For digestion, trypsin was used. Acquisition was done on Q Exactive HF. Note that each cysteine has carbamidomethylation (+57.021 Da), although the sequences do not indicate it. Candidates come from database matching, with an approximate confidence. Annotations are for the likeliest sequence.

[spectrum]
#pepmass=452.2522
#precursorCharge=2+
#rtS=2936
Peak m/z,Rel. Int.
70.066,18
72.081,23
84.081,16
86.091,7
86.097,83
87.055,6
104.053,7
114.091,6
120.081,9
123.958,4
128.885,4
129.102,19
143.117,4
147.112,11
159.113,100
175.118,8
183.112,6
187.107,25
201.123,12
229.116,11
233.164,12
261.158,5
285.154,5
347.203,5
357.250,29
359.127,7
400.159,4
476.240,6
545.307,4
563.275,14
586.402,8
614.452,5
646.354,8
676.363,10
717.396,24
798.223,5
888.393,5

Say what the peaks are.
147.112 (y1+ +K); 357.250 (y3+ +PL); 545.307 (y5+ +GM); 646.354 (y6+ +T); 717.396 (y7+ +A); 187.107 (b2+ +SV); 129.102 (y1-H2O+); 159.113 (a2+); 70.066 (imm(P)); 72.081 (imm(V)); 84.081 (imm(K-NH3)); 86.097 (imm(L/I)); 104.053 (imm(M))

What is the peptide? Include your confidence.
SVATGMPLK, probability 99%

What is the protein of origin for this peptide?
Tyrosine--tRNA ligase (tyrS, A0ABM5M2F1), residues 41 to 49.

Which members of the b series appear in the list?
b2.